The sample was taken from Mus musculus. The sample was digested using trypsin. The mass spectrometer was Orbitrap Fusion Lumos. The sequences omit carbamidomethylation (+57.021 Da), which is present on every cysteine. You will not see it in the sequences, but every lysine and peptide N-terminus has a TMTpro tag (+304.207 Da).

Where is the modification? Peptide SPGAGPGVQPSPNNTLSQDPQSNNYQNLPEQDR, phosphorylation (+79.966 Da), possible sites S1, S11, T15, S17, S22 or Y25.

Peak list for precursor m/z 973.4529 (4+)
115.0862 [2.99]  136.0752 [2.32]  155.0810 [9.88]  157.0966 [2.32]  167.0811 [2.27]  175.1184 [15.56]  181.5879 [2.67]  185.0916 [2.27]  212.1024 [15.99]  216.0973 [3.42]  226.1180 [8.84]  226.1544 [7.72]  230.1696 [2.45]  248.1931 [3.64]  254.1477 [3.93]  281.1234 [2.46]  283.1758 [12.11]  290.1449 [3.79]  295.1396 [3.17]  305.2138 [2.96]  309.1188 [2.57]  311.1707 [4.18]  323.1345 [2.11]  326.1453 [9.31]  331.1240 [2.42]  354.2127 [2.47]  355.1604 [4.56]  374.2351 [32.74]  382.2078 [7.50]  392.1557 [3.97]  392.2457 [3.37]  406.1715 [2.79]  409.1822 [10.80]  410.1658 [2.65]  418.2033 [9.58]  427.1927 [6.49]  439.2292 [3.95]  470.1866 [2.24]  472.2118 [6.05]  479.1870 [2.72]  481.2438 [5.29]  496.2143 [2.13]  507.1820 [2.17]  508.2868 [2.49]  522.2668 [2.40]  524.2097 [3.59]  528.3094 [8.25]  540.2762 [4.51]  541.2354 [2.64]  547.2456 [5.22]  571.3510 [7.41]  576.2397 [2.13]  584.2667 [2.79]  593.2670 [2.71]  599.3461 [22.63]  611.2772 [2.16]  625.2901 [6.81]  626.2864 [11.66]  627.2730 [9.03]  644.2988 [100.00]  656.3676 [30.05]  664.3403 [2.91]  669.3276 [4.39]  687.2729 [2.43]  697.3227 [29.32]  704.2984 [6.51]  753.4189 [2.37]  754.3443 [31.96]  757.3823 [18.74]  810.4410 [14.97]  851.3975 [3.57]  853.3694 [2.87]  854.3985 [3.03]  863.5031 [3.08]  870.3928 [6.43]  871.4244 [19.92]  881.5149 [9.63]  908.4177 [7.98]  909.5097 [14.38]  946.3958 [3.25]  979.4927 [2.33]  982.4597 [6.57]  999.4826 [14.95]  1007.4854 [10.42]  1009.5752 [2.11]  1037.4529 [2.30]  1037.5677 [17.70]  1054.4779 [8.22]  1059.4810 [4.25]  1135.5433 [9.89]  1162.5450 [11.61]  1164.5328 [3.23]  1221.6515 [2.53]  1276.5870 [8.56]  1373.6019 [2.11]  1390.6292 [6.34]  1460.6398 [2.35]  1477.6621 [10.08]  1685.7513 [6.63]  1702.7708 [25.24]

Site = S1; peptide = S[Phospho]PGAGPGVQPSPNNTLSQDPQSNNYQNLPEQDR. Ion evidence (b4 at 697.3227, b5 at 754.3443 and b8 at 1007.4854) fits S1, not S11. Checked against b4 at 697.3227, b5 at 754.3443 and b8 at 1007.4854: S1 fits, no fit for T15. The modification must be on S1, not on S17, to fit b4 at 697.3227, b5 at 754.3443 and b8 at 1007.4854.

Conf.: 99%
Peaks accounted for: y1 175.1184 | y2 290.1449 | y3 418.2033 | y4 547.2456 | y5 644.2988 | y6 757.3823 | y7 871.4244 | y8 999.4826 | y9 1162.5450 | y10 1276.5870 | y11 1390.6292 | y12 1477.6621 | y14 1702.7708 | b1 472.2118 | b3 626.2864 | b4 697.3227 | b5 754.3443 | b6 851.3975 | b7 908.4177 | b8 1007.4854 | b9 1135.5433 | y5-17 627.2730 | y7-17 854.3985 | y8-17 982.4597 | y11-17 1373.6019 | y12-17 1460.6398 | y14-17 1685.7513 | b3-98 528.3094 | b4-98 599.3461 | b5-98 656.3676 | b6-98 753.4189 | b7-98 810.4410 | b8-98 909.5097 | b9-98 1037.5677 | b11-98 1221.6515 | a4 669.3276 | a8 979.4927 | internal-PG 155.0810 | internal-GV 157.0966 | internal-PS-18 167.0811 | internal-PS 185.0916 | internal-PN 212.1024 | internal-NT 216.0973 | internal-QP 226.1180 | internal-PGV 254.1477 | internal-GPGV 311.1707 | internal-PNN 326.1453 | internal-SQD 331.1240 | internal-PEQ 355.1604 | internal-PGVQ 382.2078 | internal-NNY 392.1557 | internal-NYQ 406.1715 | internal-PNNT 427.1927 | internal-PEQD 470.1866 | internal-SNNY 479.1870 | internal-PNNTL 540.2762 | internal-PQSNN 541.2354 | internal-PSPNNT 611.2772 | internal-PQSNNY 704.2984 | immonium Y 136.0752 | cleaved tag 305.2138